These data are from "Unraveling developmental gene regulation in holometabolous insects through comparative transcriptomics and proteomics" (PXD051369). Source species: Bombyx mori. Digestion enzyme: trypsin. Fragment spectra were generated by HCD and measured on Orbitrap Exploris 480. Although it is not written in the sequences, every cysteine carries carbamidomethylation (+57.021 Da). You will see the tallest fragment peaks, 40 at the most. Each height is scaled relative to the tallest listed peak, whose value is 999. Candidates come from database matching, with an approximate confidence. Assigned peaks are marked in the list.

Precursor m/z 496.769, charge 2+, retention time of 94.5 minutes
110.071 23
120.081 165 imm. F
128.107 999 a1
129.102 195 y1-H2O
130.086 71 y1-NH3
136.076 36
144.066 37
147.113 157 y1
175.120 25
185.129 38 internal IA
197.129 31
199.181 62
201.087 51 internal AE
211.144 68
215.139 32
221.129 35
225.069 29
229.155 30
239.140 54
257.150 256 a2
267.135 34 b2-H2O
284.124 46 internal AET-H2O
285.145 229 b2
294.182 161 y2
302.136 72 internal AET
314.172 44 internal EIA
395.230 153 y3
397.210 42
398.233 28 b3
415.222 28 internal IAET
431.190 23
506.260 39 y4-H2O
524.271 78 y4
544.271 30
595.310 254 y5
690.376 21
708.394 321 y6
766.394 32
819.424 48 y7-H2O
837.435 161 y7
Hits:
1. (+42.01)-LEIAETFK (prob. 0.80)
2. another sequence or form (prob. 0.20)
Precursor neutral mass: 991.523 Da